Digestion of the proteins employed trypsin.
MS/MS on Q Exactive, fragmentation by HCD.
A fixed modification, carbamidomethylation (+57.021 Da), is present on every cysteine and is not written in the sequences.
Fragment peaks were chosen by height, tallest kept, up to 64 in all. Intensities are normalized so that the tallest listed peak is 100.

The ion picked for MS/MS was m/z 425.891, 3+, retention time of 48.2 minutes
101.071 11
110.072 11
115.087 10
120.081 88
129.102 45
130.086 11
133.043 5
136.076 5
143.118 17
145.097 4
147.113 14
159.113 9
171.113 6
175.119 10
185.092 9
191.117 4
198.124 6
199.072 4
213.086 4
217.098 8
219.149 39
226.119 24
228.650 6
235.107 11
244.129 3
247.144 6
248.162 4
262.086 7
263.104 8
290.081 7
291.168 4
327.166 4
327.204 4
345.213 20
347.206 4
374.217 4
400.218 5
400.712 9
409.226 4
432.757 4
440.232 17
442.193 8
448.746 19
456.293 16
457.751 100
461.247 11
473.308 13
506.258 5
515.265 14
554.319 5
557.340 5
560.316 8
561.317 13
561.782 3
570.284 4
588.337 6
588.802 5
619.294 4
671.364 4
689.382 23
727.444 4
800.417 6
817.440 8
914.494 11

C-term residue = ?
Lysine (K)

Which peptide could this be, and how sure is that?
- VFDPQTDKPTK [high, 99%]

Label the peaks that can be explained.
y_8^2 457.751, imm F 120.081, y_1-H2O 129.102, a_2 219.149, internal PQ 226.119, y_6 689.382, y_3 345.213, y_8-H2O^2 448.746, y_1 147.113, y_9^2 515.265, y_4 473.308, y_8 914.494, imm Q 101.071, y_1-NH3 130.086, internal FD-CO 235.107, y_7-NH3^2 400.712, internal DP-CO 185.092, internal FD 263.104, internal DPQT 442.193, y_7 817.440, b_2 247.144, y_7-NH3 800.417, internal PQ-CO 198.124, y_5 588.337, y_10^2 588.802, y_9-H2O^2 506.258, y_7-H2O^2 400.218, y_2 248.162, internal DP 213.086, internal PQTDK 570.284, internal PQT 327.166, y_3-H2O 327.204, y_7^2 409.226, internal DK 244.129